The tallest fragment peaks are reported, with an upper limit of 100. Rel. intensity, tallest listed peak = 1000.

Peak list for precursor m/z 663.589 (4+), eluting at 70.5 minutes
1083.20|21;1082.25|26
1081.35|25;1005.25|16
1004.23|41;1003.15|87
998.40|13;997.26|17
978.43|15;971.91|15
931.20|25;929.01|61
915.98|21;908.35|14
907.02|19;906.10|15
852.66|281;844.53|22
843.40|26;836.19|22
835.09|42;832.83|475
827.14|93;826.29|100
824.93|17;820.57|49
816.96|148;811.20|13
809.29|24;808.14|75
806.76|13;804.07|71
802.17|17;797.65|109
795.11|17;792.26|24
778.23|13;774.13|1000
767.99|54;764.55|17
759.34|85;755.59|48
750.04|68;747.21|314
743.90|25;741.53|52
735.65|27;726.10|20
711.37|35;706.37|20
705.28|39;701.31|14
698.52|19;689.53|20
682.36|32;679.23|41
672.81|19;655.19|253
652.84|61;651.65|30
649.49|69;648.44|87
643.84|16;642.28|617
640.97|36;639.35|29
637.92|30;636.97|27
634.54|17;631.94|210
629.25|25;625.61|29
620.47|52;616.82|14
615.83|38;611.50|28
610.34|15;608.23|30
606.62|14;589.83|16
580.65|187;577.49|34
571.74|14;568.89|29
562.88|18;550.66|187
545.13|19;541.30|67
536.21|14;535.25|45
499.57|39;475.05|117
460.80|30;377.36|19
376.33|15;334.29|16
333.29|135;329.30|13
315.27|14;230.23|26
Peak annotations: 333.29 -> y3+, 608.23 -> y5+, 679.23 -> y6+, 580.65 -> y11++, 637.92 -> y12++, 711.37 -> y13++, 804.07 -> y15++, 852.66 -> y16++, 759.34 -> y22+++, 535.25 -> b3+, 648.44 -> b4+, 475.05 -> b7++, 689.53 -> b11++, 747.21 -> b12++, 550.66 -> b13+++, 774.13 -> b20+++, 797.65 -> b21+++, 536.21 -> b3+ iso1
Call: [TMT6plex]-FGTLGSRPGQFDRPAGVAC[Carbamidomethyl]DASR [99%]
Modifications: a TMT 6/10/11-plex tag on the N-terminus and carbamidomethylation on C19; Share of listed intensity explained: 41%; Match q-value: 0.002; Observed mass: 2650.327 Da; Order not shown by the fragments: G2-T3, G5-R7, G9-Q10, P14-V17, C19-D20, S22-R23

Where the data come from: Biological source: Homo sapiens. Experimental condition: run type: fraction series; material: hiPSC-derived pancreatic endocrine cells and adult pancreatic islets (mixed in TMT pool); extract: basic pH reversed-phase peptide fraction. The protease here was trypsin. Acquired on Orbitrap Fusion with CID. Fragment m/z values are accurate only to about 0.5.